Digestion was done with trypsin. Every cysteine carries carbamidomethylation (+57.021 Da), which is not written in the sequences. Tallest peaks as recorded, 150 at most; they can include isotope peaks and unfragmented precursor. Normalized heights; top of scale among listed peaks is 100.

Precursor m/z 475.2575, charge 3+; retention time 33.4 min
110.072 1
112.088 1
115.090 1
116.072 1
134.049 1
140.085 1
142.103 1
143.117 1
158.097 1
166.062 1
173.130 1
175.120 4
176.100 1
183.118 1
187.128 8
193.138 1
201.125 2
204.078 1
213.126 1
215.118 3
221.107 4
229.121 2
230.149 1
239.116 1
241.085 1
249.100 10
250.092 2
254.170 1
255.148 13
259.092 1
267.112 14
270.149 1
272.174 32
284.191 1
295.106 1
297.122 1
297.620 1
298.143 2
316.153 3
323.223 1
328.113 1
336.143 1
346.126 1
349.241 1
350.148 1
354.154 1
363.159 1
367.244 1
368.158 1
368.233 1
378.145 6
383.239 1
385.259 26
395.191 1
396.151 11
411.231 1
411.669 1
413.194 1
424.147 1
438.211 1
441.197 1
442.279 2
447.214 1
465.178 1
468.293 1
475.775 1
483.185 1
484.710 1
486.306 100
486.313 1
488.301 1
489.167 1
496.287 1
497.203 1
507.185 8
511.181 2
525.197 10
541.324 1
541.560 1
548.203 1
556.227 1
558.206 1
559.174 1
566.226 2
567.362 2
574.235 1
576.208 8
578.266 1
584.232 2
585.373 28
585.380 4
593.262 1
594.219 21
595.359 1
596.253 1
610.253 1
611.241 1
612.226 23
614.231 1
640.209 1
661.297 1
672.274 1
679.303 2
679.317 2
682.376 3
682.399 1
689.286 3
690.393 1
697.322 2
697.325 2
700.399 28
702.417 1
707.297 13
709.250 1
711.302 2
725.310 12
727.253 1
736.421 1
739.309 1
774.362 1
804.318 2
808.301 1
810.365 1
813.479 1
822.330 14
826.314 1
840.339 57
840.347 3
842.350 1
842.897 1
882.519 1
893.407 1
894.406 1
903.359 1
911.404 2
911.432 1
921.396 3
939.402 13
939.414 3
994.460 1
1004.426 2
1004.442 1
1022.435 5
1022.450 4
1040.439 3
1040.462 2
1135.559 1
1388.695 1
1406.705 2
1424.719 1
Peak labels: 486.306 (y4), 272.174 (y2), 700.399 (y6), 585.373 (y5), 385.259 (y3), 267.112 (b2), 255.148 (y2-NH3), 249.100 (b2-H2O), 175.120 (y1), 316.153 (int SLD), 567.362 (y5-H2O), 229.121 (int LD), 298.143 (int SLD-H2O), 201.125 (int SL), 173.130 (int SL-CO), 110.072 (imm. H), 239.116 (a2), 468.293 (y4-H2O), 368.233 (y3-NH3), 1135.559 (b10-NH3), 682.399 (y6-H2O), 593.262 (b5-H2O), 284.191 (y5-H2O++), 813.479 (y7), 882.519 (y8-H2O), 112.088 (imm. R-NH3)
Proposed peptide: EHKESLDVTIPR
P(correct): 0.95
Next best: EHEKSLDVTIPR (prob. 0.05)
The peaks leave doubt about the order of one residue pair.
Calculated monoisotopic mass: 1422.7467 Da
Matched intensity: 46%
Cleavages seen: 8 of 11
Precursor neutral mass: 1422.751 Da
Residues the ladder does not order: E1-H2, K3-S5